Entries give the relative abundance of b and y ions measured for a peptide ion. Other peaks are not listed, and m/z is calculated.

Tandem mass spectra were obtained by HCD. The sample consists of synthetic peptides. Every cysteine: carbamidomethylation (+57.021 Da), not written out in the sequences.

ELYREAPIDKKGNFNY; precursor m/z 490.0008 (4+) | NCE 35
(182.081 : 999) = y1
(243.134 : 45) = b2
(296.124 : 65) = y2
(381.693 : 42) = b6(2+)
(430.219 : 53) = b7(2+)
(435.727 : 32) = y7(2+)
(549.783 : 52) = y9(2+)
(572.290 : 78) = y14(3+)
(598.309 : 402) = y10(2+)
(633.828 : 29) = y11(2+)
(691.341 : 132) = b5
(698.349 : 53) = y12(2+)
(742.352 : 99) = y6
(762.378 : 301) = b6
(870.447 : 34) = y7
(985.474 : 135) = y8
(1087.542 : 52) = b9

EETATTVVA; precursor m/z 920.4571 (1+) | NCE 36
(189.123 : 186) = y2
(259.092 : 999) = b2
(360.140 : 894) = b3
(431.177 : 272) = b4
(532.225 : 109) = b5

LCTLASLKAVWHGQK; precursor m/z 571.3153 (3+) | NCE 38
(147.113 : 686) = y1
(274.122 : 449) = b2
(275.171 : 159) = y2
(332.193 : 835) = y3
(375.170 : 326) = b3
(413.222 : 65) = y7(2+)
(469.252 : 810) = y4
(477.269 : 181) = y8(2+)
(533.811 : 68) = y9(2+)
(577.327 : 199) = y10(2+)
(612.846 : 354) = y11(2+)
(622.347 : 179) = b11(2+)
(655.331 : 718) = y5
(669.388 : 222) = y12(2+)
(719.387 : 54) = b13(2+)
(719.912 : 257) = y13(2+)
(754.399 : 411) = y6
(799.927 : 170) = y14(2+)
(825.437 : 999) = y7
(953.532 : 619) = y8
(1066.616 : 214) = y9
(1153.648 : 313) = y10
(1224.685 : 251) = y11

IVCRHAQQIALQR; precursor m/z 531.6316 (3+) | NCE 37
(175.119 : 438) = y1
(213.160 : 84) = b2
(303.178 : 100) = y2
(333.679 : 75) = b5(2+)
(369.197 : 97) = b6(2+)
(416.262 : 165) = y3
(433.227 : 234) = b7(2+)
(487.299 : 539) = y4
(497.256 : 264) = b8(2+)
(529.292 : 77) = b4
(553.798 : 37) = b9(2+)
(600.383 : 323) = y5
(610.852 : 132) = y10(2+)
(645.859 : 34) = b11(2+)
(666.350 : 94) = b5
(690.867 : 999) = y11(2+)
(728.441 : 267) = y6
(737.388 : 164) = b6
(740.402 : 693) = y12(2+)
(856.500 : 123) = y7
(865.446 : 81) = b7
(927.537 : 108) = y8
(993.505 : 35) = b8
(1064.596 : 113) = y9

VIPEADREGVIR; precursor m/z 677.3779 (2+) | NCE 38
(175.119 : 513) = y1
(213.160 : 88) = b2
(288.203 : 38) = y2
(365.222 : 504) = y6(2+)
(387.271 : 14) = y3
(422.735 : 24) = y7(2+)
(444.293 : 170) = y4
(458.254 : 252) = y8(2+)
(484.246 : 18) = b9(2+)
(522.775 : 16) = y9(2+)
(571.302 : 999) = y10(2+)
(573.336 : 103) = y5
(625.319 : 5) = b6
(627.844 : 150) = y11(2+)
(729.437 : 64) = y6
(781.420 : 15) = b7
(844.464 : 5) = y7
(910.463 : 19) = b8
(915.501 : 13) = y8
(967.484 : 70) = b9
(1044.543 : 7) = y9
(1066.553 : 46) = b10
(1141.596 : 96) = y10
(1179.637 : 32) = b11

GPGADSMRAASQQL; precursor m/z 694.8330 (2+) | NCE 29
(155.081 : 202) = b2
(260.160 : 929) = y2
(283.140 : 277) = b4
(388.219 : 312) = y3
(398.167 : 366) = b5
(565.256 : 654) = b12(2+)
(629.286 : 962) = b13(2+)
(1001.447 : 745) = b11
(1129.505 : 999) = b12
(1234.584 : 316) = y12